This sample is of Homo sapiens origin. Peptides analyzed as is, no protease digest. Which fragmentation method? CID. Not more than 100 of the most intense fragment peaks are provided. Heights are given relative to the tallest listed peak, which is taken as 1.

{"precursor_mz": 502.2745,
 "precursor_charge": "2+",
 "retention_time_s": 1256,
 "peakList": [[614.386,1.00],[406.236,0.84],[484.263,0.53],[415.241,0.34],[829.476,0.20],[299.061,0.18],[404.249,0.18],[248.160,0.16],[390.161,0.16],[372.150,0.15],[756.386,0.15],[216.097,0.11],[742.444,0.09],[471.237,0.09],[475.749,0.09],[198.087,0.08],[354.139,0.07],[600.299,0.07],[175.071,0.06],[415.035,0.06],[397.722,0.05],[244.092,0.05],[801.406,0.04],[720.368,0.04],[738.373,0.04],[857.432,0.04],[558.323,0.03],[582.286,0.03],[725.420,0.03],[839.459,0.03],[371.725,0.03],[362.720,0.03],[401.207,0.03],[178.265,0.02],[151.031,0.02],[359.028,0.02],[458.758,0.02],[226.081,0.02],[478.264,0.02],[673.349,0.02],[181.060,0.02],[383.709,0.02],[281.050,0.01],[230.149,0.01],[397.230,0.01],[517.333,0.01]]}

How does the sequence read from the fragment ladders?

Converting the precursor at m/z 502.2745 (2+) to neutral mass gives 1002.534 Da.

y ions in order from the C-terminus, measured from water plus a proton (19.018):
y2 248.160: +229.142 = perhaps K + T (order unknown)
y 404.249: +156.089 = perhaps R, or G + V (order unknown)
y 517.333: +113.084 = L/I
y 614.386: +97.053 = P
y 742.444: +128.058 = Q
y 829.476: +87.032 = S
The whole peptide (MH+) lies 174.07 above the last y ion, matching perhaps A + C, or S + S (order unknown)

b ladder as read from the N-terminus, with a proton (1.007) as the base:
b2 175.071: +174.064 = perhaps A + C, or S + S (order unknown)
b4 390.161: +215.090 = perhaps N + T, or Q + S (order unknown)
b6 600.299: +210.138 = perhaps L/I + P (order unknown)
b 756.386: +156.087 = perhaps R, or G + V (order unknown)
b 857.432: +101.046 = T
From the last b ion to the whole peptide (MH+, less water): 128.10 = K

Putting the steps together: [174.064]SQPL[156.087]TK. This is not a full sequence. L stands for leucine or isoleucine, which have the same mass.

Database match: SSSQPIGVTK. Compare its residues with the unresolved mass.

SS weighs 174.064, for the gap of 174.064.
GV weighs 156.090, for the gap of 156.087.
Calculated mass 1002.535 Da; observed 1002.534 Da.

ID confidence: very strong, 99%
Fragment annotation:
y6: 614.386
y8-H2O^2+: 406.236
y8^2+: 415.241
y8: 829.476
y4: 404.249
y2: 248.160
b4: 390.161
b4-H2O: 372.150
b8: 756.386
internal-SQ: 216.097
y7: 742.444
internal-SQ-H2O: 198.087
b6: 600.299
b2: 175.071
b3-H2O: 244.092
b8-H2O: 738.373
b9: 857.432
b6-H2O: 582.286
y7-NH3: 725.420
y7^2+: 371.725
y7-H2O^2+: 362.720
y9^2+: 458.758
y2-H2O: 230.149
y5: 517.333